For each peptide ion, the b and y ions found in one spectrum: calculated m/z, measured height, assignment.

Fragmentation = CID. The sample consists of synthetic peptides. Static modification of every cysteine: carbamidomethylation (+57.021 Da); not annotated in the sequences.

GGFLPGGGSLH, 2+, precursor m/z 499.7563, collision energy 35
BEGIN PEAKS
262.119: 20 b3;
312.659: 3 y7 2+;
369.201: 5 y8 2+;
375.203: 40 b4;
442.735: 3 y9 2+;
470.236: 1 y5;
472.255: 3 b5;
527.257: 3 y6;
529.277: 1 b6;
624.310: 100 y7;
737.394: 3 y8
END PEAKS

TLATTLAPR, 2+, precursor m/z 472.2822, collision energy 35
BEGIN PEAKS
215.139: 40 b2;
272.172: 21 y2;
286.176: 15 b3;
343.209: 41 y3;
365.216: 2 y7 2+;
387.224: 13 b4;
421.758: 2 y8 2+;
456.293: 27 y4;
488.271: 5 b5;
557.341: 23 y5;
601.356: 25 b6;
658.388: 31 y6;
672.393: 9 b7;
729.425: 100 y7
END PEAKS

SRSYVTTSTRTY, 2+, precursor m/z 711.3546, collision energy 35
BEGIN PEAKS
244.140: 10 b2;
283.129: 10 y2;
331.172: 7 b3;
415.206: 5 y7 2+;
439.230: 5 y3;
441.719: 2 b8 2+;
494.236: 17 b4;
540.278: 14 y4;
570.294: 100 b10 2+;
589.788: 5 y10 2+;
593.304: 29 b5;
620.818: 31 b11 2+;
627.310: 29 y5;
667.839: 19 y11 2+;
694.352: 40 b6;
728.357: 24 y6;
795.400: 19 b7;
829.405: 88 y7;
882.432: 21 b8;
928.473: 40 y8;
983.479: 19 b9;
1091.537: 29 y9;
1178.569: 62 y10
END PEAKS

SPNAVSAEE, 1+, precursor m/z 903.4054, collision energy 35
BEGIN PEAKS
370.172: 20 b4;
435.172: 5 y4;
469.241: 64 b5;
534.241: 8 y5;
556.273: 21 b6;
605.278: 3 y6;
627.310: 26 b7;
719.321: 15 y7;
756.352: 100 b8
END PEAKS

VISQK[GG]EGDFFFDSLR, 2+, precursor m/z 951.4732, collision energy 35
BEGIN PEAKS
375.235: 12 y3;
428.250: 1 b4;
428.730: 1 b7 2+;
490.262: 13 y4;
552.261: 1 y9 2+;
637.330: 21 y5;
670.388: 8 b5;
737.852: 19 y11 2+;
784.399: 24 y6;
799.431: 12 b6;
801.881: 3 y12 2+;
807.875: 1 b13 2+;
845.397: 100 y13 2+;
856.452: 3 b7;
901.939: 2 y14 2+;
931.467: 25 y7;
971.479: 8 b8;
1046.494: 7 y8;
1103.516: 38 y9;
1118.548: 7 b9;
1232.558: 36 y10;
1265.616: 7 b10;
1412.684: 5 b11;
1474.696: 11 y11;
1527.711: 7 b12;
1614.743: 1 b13;
1689.787: 3 y13;
1727.828: 4 b14
END PEAKS

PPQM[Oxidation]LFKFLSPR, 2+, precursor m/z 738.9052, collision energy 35
BEGIN PEAKS
359.204: 17 y3;
472.288: 8 y4;
603.323: 33 b10 2+;
619.356: 25 y5;
641.852: 17 y10 2+;
690.379: 100 y11 2+;
730.359: 92 b6;
747.451: 17 y6;
894.520: 17 y7;
1007.604: 17 y8
END PEAKS

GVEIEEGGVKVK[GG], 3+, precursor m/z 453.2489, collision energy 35
BEGIN PEAKS
157.097: 9 b2;
261.156: 3 y1;
286.140: 5 b3;
322.708: 1 y5 2+;
351.219: 4 y6 2+;
360.224: 4 y2;
399.224: 4 b4;
415.740: 4 y7 2+;
480.261: 9 y8 2+;
488.319: 4 y3;
499.761: 2 b10 2+;
528.266: 2 b5;
536.803: 34 y9 2+;
587.388: 2 y4;
601.325: 100 y10 2+;
701.430: 2 y6;
714.330: 1 b7;
830.473: 1 y7
END PEAKS

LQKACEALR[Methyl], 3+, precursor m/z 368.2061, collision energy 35
BEGIN PEAKS
189.135: 3 y1;
242.150: 10 b2;
301.160: 2 b5 2+;
302.219: 7 y2;
331.668: 3 y5 2+;
373.256: 7 y3;
401.200: 2 b7 2+;
431.234: 100 y7 2+;
495.263: 53 y8 2+;
502.298: 7 y4;
662.329: 1 y5;
733.366: 4 y6
END PEAKS

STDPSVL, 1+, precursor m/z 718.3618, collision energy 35
BEGIN PEAKS
415.255: 23 y4;
488.199: 3 b5;
530.282: 6 y5;
587.267: 100 b6
END PEAKS

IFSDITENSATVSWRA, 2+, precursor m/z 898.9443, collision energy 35
BEGIN PEAKS
432.235: 11 y3;
463.219: 7 b4;
519.267: 100 y4;
576.303: 9 b5;
611.297: 2 y11 2+;
618.336: 21 y5;
667.839: 2 y12 2+;
677.350: 4 b6;
719.383: 26 y6;
725.352: 1 y13 2+;
768.868: 10 y14 2+;
790.421: 22 y7;
806.393: 13 b7;
842.402: 7 y15 2+;
854.420: 27 b15 2+;
877.453: 19 y8;
920.436: 6 b8;
991.496: 30 y9;
1007.468: 7 b9;
1078.505: 10 b10;
1120.538: 18 y10;
1179.553: 7 b11;
1221.586: 41 y11;
1278.621: 26 b12;
1334.670: 5 y12;
1365.653: 4 b13;
1449.697: 3 y13;
1536.729: 5 y14;
1551.733: 3 b14
END PEAKS

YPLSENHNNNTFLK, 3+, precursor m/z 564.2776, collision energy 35
BEGIN PEAKS
260.197: 1 y2;
261.123: 8 b2;
374.207: 3 b3;
407.265: 3 y3;
421.196: 1 b7 2+;
425.725: 1 y7 2+;
461.239: 3 b4;
478.217: 5 b8 2+;
494.254: 3 y8 2+;
508.313: 1 y4;
535.239: 4 b9 2+;
551.275: 14 y9 2+;
590.282: 3 b5;
615.797: 5 y10 2+;
622.356: 1 y5;
642.784: 3 b11 2+;
659.313: 41 y11 2+;
704.325: 1 b6;
715.855: 100 y12 2+;
736.399: 5 y6;
764.381: 67 y13 2+;
772.860: 3 b13 2+;
841.384: 1 b7;
850.442: 5 y7
END PEAKS